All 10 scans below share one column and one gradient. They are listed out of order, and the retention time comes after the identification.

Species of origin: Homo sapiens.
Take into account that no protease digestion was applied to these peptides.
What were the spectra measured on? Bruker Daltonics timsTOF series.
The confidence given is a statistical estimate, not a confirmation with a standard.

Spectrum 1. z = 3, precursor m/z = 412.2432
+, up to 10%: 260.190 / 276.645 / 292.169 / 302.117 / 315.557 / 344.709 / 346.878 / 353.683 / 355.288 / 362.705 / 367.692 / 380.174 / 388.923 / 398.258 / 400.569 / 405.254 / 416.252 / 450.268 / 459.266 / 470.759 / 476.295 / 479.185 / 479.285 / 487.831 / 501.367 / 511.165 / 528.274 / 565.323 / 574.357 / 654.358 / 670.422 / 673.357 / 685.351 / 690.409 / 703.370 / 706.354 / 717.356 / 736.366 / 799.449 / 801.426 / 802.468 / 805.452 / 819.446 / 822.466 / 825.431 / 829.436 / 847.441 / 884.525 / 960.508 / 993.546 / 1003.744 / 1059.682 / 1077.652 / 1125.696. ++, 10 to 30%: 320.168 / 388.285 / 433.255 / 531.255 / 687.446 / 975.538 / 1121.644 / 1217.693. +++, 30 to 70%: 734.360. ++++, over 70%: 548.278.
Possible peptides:
  RYLDWIKKI	0.99
Marked peaks: y(2) (260.190); a(2) (292.169); b(2) (320.168); b(5)++ (367.692); y(3) (388.285); a(3) (405.254); b(3) (433.255); b(7)-H2O++ (479.285); y(4) (501.367); LDWI internal (528.274); b(4)-NH3 (531.255); b(4) (548.278); y(5)-NH3 (670.422); y(5) (687.446); a(5) (706.354); b(5)-NH3 (717.356); b(5) (734.360); y(6) (802.468); a(6) (819.446); b(6)-H2O (829.436); b(6) (847.441); b(7) (975.538)
RT (min): 39.5

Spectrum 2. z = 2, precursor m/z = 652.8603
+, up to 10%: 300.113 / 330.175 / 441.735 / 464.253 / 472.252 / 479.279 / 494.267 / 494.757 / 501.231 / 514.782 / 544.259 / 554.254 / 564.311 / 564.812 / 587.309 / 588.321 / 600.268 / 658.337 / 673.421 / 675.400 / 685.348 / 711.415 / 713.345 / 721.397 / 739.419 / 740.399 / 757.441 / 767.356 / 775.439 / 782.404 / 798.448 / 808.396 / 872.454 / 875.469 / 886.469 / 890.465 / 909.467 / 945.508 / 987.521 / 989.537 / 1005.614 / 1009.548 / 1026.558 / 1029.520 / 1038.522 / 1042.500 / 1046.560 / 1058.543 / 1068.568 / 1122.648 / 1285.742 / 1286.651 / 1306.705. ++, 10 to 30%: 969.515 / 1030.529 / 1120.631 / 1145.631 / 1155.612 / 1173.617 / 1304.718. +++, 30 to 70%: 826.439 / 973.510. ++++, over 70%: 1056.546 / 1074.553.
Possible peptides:
  SPDGSRLLFTVL	0.99
Marked peaks: b(3) (300.113); y(4) (479.279); b(11)++ (587.309); b(6) (600.268); a(7) (685.348); b(7) (713.345); a(8) (798.448); b(8) (826.439); a(9) (945.508); b(9) (973.510); y(9) (1005.614); a(10) (1046.560); b(10)-H2O (1056.546); b(10) (1074.553); y(10) (1120.631); a(11) (1145.631); b(11)-H2O (1155.612); b(11) (1173.617); precursor (1304.718)
RT (min): 53.5

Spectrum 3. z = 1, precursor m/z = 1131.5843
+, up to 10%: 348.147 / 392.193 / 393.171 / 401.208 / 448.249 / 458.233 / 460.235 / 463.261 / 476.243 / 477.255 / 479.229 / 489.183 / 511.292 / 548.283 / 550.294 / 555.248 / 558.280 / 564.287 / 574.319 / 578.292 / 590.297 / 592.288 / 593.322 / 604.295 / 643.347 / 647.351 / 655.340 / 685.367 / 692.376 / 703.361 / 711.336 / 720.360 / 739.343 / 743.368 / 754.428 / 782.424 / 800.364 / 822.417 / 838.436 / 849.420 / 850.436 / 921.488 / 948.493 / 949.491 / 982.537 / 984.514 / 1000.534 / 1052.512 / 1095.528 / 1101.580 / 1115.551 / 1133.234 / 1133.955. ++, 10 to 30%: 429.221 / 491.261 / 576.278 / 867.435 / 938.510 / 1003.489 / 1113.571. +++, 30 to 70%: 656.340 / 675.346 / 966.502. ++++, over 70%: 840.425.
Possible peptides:
  KYPSPFFVF	0.99
Marked peaks: YPS internal (348.147); PFF internal (392.193); a(4) (448.249); b(4)-H2O (458.233); b(4) (476.243); SPFF internal (479.229); PFFV internal (491.261); PSPFF internal (576.278); y(5) (656.340); PSPFFV internal (675.346); a(6) (692.376); b(6) (720.360); y(6) (743.368); y(7)-H2O (822.417); y(7) (840.425); b(7)-H2O (849.420); b(7) (867.435); a(8) (938.510); b(8)-H2O (948.493); b(8) (966.502); y(8) (1003.489); precursor-H2O (1113.571)
RT (min): 53.8

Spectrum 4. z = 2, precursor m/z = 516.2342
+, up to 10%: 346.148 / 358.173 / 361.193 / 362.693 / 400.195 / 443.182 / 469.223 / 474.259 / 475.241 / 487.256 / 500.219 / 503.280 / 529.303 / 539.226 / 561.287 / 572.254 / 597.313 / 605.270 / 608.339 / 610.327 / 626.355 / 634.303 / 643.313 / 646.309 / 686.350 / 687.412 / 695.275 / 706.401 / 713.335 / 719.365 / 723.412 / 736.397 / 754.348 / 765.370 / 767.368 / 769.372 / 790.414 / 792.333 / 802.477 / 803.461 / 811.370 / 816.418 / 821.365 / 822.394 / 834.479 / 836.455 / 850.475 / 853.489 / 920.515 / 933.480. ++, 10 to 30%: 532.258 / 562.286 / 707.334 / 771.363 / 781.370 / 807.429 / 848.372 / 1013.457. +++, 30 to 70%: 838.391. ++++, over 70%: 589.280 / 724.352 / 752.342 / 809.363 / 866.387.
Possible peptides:
  RGFGGGGYGGF	0.99
Marked peaks: b(3) (361.193); y(4) (443.182); b(5) (475.241); y(5) (500.219); b(6) (532.258); a(7) (561.287); b(7)-NH3 (572.254); b(7) (589.280); a(8) (724.352); b(8) (752.342); a(9) (781.370); b(9)-NH3 (792.333); b(9) (809.363); a(10) (838.391); b(10)-H2O (848.372); b(10) (866.387)
RT (min): 23.3

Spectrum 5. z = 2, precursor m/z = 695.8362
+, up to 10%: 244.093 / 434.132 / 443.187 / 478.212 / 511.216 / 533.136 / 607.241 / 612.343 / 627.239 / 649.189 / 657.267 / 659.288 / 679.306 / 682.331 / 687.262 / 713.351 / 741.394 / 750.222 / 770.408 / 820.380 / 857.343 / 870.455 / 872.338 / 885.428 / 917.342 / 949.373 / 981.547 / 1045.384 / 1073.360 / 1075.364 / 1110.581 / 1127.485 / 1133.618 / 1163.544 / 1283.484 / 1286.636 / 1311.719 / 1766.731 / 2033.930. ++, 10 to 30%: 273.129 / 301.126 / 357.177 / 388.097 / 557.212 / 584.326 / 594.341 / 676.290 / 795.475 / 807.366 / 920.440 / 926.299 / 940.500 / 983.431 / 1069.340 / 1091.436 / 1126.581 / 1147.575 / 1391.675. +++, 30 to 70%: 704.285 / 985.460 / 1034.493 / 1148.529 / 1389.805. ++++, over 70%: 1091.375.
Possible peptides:
  NEINLEKVWDM	0.99
Marked peaks: b(2) (244.093); b(3) (357.177); b(6) (713.351); y(6) (807.366); y(7) (920.440); b(8) (940.500); y(8) (1034.493); b(9) (1126.581); y(9) (1147.575)
RT (min): 46.9

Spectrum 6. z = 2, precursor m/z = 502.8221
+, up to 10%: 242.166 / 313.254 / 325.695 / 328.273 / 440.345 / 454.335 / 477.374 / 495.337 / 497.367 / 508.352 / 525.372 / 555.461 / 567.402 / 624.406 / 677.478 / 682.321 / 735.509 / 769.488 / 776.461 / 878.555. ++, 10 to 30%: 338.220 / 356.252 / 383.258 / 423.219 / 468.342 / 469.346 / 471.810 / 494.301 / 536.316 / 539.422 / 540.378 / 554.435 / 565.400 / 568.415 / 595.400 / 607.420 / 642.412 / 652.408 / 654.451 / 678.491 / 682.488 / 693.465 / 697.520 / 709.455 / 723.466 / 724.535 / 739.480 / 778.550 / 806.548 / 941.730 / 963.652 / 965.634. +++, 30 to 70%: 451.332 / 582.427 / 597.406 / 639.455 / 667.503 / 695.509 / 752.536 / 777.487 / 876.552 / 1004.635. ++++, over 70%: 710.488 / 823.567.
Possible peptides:
  KVKLLIGAY	0.95
  KVKLLQLY	0.05
Marked peaks (best match): a(3) (328.273); b(3) (356.252); y(4) (423.219); b(4)-H2O (451.332); VKLL internal (454.335); b(4) (469.346); precursor-NH3++ (494.301); y(5) (536.316); a(5) (554.435); b(5)-NH3 (565.400); b(5) (582.427); b(6)-NH3 (678.491); b(6) (695.509); a(7) (724.535); b(7)-NH3 (735.509); b(7) (752.536); y(7) (777.487); b(8)-NH3 (806.548); b(8) (823.567); y(8) (876.552); precursor (1004.635)
RT (min): 29.7

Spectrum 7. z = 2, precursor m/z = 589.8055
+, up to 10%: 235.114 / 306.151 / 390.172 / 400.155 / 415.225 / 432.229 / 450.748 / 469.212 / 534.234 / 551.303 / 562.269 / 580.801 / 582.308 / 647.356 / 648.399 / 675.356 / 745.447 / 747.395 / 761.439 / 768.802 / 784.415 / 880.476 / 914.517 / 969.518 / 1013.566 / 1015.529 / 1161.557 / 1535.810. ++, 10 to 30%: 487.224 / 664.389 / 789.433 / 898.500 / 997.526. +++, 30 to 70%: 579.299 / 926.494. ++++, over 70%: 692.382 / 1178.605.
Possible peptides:
  RFQFLPHAY	0.99
Marked peaks: PH internal (235.114); PHA internal (306.151); y(3) (390.172); b(3) (432.229); y(4)-H2O (469.212); y(4) (487.224); a(4) (551.303); b(4)-NH3 (562.269); b(4) (579.299); precursor-H2O++ (580.801); a(5) (664.389); b(5)-NH3 (675.356); b(5) (692.382); a(6) (761.439); b(6) (789.433); a(7) (898.500); b(7) (926.494); b(8) (997.526); precursor (1178.605)
RT (min): 32.9

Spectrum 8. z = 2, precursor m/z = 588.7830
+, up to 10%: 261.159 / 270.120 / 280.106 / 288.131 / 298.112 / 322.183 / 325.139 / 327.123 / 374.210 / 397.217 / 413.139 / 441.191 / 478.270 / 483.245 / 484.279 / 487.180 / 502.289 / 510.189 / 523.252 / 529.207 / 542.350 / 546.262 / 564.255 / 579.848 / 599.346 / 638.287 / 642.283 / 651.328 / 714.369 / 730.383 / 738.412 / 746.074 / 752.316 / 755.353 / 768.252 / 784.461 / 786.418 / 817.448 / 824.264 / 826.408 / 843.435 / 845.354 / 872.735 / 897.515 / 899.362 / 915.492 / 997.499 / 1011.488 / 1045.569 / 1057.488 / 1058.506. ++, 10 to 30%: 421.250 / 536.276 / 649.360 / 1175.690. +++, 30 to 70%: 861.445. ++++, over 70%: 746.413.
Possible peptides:
  EWDPLDVRF	0.99
Marked peaks: a(2) (288.131); b(2)-H2O (298.112); y(2) (322.183); b(3)-H2O (413.139); y(3) (421.250); DPLD internal (441.191); LDVR internal (484.279); b(4)-H2O (510.189); y(4) (536.276); y(5) (649.360); y(6) (746.413); y(7)-H2O (843.435); y(7) (861.445); b(8) (1011.488)
RT (min): 52.6

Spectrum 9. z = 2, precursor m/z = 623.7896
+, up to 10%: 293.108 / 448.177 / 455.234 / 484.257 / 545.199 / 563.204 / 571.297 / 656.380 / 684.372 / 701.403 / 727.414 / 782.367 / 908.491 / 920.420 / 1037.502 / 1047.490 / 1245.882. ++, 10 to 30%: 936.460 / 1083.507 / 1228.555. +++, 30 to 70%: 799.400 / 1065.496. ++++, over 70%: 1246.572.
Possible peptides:
  RVNNSLDHEY	0.99
Marked peaks: y(2)-H2O (293.108); y(3) (448.177); b(4) (484.257); y(4)-H2O (545.199); y(4) (563.204); b(5) (571.297); a(6) (656.380); b(6) (684.372); b(7)-NH3 (782.367); b(7) (799.400); b(8) (936.460); a(9) (1037.502); b(9)-H2O (1047.490); b(9) (1065.496); precursor (1246.572)
RT (min): 8.6

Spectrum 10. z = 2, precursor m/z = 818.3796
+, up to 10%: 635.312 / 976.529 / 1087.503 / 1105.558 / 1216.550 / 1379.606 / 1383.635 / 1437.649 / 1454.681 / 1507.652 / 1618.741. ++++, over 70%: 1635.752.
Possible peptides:
  KQYESARIEYDAY	0.99
Marked peaks: b(8) (976.529); y(9) (1087.503); b(9) (1105.558); y(10) (1216.550); y(11) (1379.606); b(11) (1383.635); b(12)-NH3 (1437.649); b(12) (1454.681); y(12) (1507.652); precursor (1635.752)
RT (min): 16.6